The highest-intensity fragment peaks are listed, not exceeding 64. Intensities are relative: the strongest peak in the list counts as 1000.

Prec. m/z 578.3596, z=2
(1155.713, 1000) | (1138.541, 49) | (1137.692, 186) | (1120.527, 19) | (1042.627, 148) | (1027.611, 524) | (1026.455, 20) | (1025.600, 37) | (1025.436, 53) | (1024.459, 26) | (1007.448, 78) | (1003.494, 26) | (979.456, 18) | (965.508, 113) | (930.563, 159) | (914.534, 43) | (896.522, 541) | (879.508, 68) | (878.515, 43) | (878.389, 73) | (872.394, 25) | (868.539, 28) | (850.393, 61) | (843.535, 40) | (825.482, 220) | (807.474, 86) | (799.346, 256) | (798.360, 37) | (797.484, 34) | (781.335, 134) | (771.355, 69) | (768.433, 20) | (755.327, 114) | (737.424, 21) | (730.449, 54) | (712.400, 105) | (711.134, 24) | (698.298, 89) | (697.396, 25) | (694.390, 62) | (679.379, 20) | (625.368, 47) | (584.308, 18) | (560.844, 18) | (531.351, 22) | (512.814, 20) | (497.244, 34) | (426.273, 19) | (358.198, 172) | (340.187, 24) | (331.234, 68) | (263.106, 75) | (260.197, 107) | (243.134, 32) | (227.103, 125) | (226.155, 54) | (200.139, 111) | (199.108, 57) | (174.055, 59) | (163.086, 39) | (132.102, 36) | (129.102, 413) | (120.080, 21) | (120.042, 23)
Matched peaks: 132.102 = y1 +I; 260.197 = y2 +K; 331.234 = y3 +A; 531.351 = y5 +SI; 730.449 = y7 +AQ; 843.535 = y8 +L; 930.563 = y9 +S; 1027.611 = y10 +P; 226.155 = b2 +KP; 426.273 = b4 +SL; 625.368 = b6 +AQ; 712.400 = b7 +S; 825.482 = b8 +I; 896.522 = b9 +A; 512.814 = b10^2 +K; 694.390 = b7-18; 807.474 = b8-18; 878.515 = b9-18; 797.484 = a8; 1155.713 = precursor; 584.308 = PSLAQS internal
Proposed sequence: KPSLAQSIAKI
Posterior probability: 99%
Other possibilities: none
PTMs: none | Chemical formula: C52H94N14O15 | Precursor mass error: +2.0 ppm | Matched intensity: 51% | Backbone bonds with an ion: 9 of 10 | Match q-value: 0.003 | From protein: DNA topoisomerase 3-beta-1 (TOP3B, O95985) | Position in protein: 10-20

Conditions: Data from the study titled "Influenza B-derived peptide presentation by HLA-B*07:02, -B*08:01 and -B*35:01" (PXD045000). Taxon: Homo sapiens. The sample: strain: C1R.B*07:02; material: B-lymphoblastoid cells; genotype: transfected with HLA-B*07:02; treatment: uninfected; extract: HLA class I peptides immunopurified with W6/32 antibody; fraction: pool 9. No enzymatic digestion preceded the measurement of these peptides. Measured on Q Exactive.